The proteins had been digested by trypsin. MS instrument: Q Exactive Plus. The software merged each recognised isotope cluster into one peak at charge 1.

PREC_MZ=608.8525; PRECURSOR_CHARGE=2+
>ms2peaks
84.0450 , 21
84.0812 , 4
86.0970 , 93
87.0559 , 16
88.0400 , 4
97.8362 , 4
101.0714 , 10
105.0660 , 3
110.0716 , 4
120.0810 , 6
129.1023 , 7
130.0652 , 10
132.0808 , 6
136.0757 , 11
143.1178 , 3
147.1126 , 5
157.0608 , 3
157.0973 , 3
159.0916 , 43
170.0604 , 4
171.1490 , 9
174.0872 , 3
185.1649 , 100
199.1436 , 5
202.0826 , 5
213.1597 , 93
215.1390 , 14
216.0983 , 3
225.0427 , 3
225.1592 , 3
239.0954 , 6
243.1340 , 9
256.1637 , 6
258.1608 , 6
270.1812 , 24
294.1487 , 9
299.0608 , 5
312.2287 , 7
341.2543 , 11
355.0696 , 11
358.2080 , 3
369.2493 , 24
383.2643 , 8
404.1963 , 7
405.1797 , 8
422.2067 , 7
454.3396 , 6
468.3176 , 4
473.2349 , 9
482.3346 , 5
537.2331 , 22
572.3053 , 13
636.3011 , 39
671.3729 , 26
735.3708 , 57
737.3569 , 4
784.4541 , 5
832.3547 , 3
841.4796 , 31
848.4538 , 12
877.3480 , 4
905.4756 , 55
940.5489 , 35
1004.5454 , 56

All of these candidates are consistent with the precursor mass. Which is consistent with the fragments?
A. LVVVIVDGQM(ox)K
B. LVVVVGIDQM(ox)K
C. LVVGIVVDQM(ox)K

C (LVVGIVVDQM(ox)K). The b and y ions that match come to 7 for A, 8 for B and 13 for C.

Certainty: firm
Assignments: 147.1126 (y(1) +K), 294.1487 (y(2) +M(ox)), 422.2067 (y(3) +Q), 537.2331 (y(4) +D), 636.3011 (y(5) +V), 735.3708 (y(6) +V), 848.4538 (y(7) +I), 905.4756 (y(8) +G), 1004.5454 (y(9) +V), 213.1597 (b(2) +LV), 312.2287 (b(3) +V), 369.2493 (b(4) +G), 482.3346 (b(5) +I), 129.1023 (y(1)-H2O), 358.2080 (y(3)-CH4SO), 404.1963 (y(3)-H2O), 405.1797 (y(3)-NH3), 473.2349 (y(4)-CH4SO), 572.3053 (y(5)-CH4SO), 671.3729 (y(6)-CH4SO), 784.4541 (y(7)-CH4SO), 841.4796 (y(8)-CH4SO), 940.5489 (y(9)-CH4SO), 185.1649 (a(2)), 341.2543 (a(4)), 454.3396 (a(5)), 157.0973 (int(VG)), 171.1490 (int(VV-CO)), 199.1436 (int(VV)), 256.1637 (int(VVG)), 270.1812 (int(VGI)), 84.0450 (Imm-Q-NH3), 84.0812 (Imm-K-NH3), 86.0970 (Imm-L/I), 88.0400 (Imm-D), 101.0714 (Imm-Q)